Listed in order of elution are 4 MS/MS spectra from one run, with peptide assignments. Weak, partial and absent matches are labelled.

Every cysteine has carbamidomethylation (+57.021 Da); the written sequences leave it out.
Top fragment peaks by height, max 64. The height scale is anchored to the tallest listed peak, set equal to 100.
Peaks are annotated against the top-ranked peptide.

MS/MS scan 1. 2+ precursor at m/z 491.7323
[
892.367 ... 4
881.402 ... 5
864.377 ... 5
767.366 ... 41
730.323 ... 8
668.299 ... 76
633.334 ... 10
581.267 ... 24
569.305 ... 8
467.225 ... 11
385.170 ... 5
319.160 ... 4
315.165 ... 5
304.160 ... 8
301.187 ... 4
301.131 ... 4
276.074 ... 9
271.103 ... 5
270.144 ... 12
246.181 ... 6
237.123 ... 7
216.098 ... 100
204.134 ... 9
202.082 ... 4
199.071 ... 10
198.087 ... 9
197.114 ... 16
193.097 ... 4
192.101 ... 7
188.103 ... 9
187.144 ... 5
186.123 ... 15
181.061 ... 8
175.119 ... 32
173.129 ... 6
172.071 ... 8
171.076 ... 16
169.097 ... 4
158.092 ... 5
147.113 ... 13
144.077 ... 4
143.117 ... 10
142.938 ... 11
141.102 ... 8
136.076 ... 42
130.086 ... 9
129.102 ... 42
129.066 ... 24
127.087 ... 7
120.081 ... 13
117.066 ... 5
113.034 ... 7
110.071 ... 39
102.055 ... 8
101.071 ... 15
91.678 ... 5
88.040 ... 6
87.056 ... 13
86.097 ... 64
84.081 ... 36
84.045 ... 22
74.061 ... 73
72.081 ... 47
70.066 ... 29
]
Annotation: 72.081 imm(V) | 74.061 a1 | 84.045 imm(E-18) | 87.056 imm(N) | 102.055 imm(E) | 136.076 imm(Y) | 158.092 y1-17 | 175.119 y1 | 188.103 a2 | 198.087 b2-18 | 199.071 b2-17 | 202.082 internal SN | 216.098 b2 | 304.160 y2 | 315.165 b3 | 385.170 b4-17 | 467.225 y3 | 581.267 y4 | 668.299 y5 | 767.366 y6 | 864.377 y7-17 | 881.402 y7
ID: TNVSNYER (confidence 0.99)
Mods: none
Calculated monoisotopic mass: 981.4516 Da
Precursor mass error: -1.6 ppm
Residues whose order the peaks leave open: none

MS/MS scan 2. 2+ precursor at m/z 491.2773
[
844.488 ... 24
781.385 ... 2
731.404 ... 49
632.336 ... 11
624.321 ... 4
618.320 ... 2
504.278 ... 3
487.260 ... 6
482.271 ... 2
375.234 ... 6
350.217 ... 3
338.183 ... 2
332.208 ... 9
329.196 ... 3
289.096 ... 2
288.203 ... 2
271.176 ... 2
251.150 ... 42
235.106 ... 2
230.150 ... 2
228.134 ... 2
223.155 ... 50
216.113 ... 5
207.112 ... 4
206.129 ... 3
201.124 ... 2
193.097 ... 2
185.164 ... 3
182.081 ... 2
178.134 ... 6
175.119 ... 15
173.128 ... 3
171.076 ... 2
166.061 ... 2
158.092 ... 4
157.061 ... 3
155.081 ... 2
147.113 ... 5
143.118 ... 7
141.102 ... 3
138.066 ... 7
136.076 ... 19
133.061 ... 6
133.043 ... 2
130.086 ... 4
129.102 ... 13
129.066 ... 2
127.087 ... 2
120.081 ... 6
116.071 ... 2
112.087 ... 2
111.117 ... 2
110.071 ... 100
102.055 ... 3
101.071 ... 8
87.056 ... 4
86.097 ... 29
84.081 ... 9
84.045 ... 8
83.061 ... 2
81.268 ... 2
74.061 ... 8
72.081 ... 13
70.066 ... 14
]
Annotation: 72.081 imm(V) | 84.045 imm(E-18) | 86.097 imm(L/I) | 101.071 imm(Q) | 102.055 imm(E) | 110.071 imm(H) | 112.087 imm(R-17) | 158.092 y1-17 | 173.128 internal SL-28 | 175.119 y1 | 201.124 internal SL | 223.155 a2 | 228.134 internal VQ | 251.150 b2 | 271.176 y2-17 | 288.203 y2 | 332.208 b3-18 | 350.217 b3 | 375.234 y3 | 482.271 prec-18^2 | 504.278 y4 | 632.336 y5 | 731.404 y6 | 844.488 y7
ID: HLVQESLR (confidence 0.99)
Mods: none
Calculated monoisotopic mass: 980.5403 Da
Precursor mass error: -0.3 ppm
Residues whose order the peaks leave open: none

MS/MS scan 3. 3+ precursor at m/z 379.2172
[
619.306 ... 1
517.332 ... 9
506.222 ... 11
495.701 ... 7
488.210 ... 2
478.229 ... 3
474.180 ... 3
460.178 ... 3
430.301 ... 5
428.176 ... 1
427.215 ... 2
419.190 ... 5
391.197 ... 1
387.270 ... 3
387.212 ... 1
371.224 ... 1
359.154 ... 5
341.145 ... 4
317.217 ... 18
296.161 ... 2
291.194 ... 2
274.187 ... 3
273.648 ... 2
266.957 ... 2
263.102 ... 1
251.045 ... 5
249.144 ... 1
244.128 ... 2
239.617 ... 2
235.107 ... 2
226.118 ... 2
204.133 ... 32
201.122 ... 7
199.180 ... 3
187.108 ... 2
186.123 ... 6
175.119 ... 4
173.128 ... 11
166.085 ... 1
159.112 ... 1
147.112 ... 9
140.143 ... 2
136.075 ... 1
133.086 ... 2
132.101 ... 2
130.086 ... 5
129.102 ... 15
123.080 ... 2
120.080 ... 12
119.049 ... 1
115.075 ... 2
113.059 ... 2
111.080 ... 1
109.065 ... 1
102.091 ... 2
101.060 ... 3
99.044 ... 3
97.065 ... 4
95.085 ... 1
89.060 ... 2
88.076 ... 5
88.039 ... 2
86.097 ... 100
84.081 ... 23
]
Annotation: 84.081 imm(K-17) | 86.097 imm(L/I) | 88.039 a1 | 120.080 imm(F) | 129.102 y1-18 | 130.086 y1-17 | 147.112 y1 | 159.112 y3^2 | 173.128 internal LS-28 | 186.123 y2-18 | 187.108 y2-17 | 201.122 internal LS | 204.133 y2 | 226.118 b2-18 | 235.107 internal DF-28 | 244.128 b2 | 263.102 internal DF | 317.217 y3 | 341.145 b3-18 | 359.154 b3 | 371.224 internal SLIG | 391.197 internal KDF | 430.301 y4 | 478.229 a4 | 488.210 b4-18 | 506.222 b4 | 517.332 y5 | 619.306 b5
ID: DKDFLSLIGK (confidence 0.99)
Mods: none
Calculated monoisotopic mass: 1134.6285 Da
Precursor mass error: +1.1 ppm
Residues whose order the peaks leave open: D1-K2

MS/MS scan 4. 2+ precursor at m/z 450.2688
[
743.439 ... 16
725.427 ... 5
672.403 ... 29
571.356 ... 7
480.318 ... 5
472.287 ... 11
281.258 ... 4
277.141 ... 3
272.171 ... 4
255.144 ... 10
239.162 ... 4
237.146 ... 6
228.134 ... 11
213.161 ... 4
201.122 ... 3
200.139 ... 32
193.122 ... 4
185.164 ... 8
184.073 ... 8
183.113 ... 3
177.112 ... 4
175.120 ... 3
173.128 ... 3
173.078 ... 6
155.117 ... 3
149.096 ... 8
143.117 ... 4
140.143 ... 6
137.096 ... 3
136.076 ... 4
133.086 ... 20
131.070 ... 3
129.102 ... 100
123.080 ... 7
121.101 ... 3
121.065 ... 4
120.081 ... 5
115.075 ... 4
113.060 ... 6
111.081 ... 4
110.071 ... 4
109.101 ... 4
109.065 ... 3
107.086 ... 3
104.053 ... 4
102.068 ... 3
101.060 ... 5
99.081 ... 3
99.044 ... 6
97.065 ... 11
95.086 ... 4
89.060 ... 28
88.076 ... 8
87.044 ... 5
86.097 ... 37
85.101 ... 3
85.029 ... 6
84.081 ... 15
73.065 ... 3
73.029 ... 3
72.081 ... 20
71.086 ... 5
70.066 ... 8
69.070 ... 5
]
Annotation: none made
ID: unassigned

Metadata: Runs compare knockout and wild-type samples across two acquisition batches. The later batch pairs liver and lung samples from individual knockout and wild-type animals; the earlier batch splits samples into H and L groups. Recorded for this sample: material: liver. Digest: trypsin. Tandem mass spectra were obtained by HCD.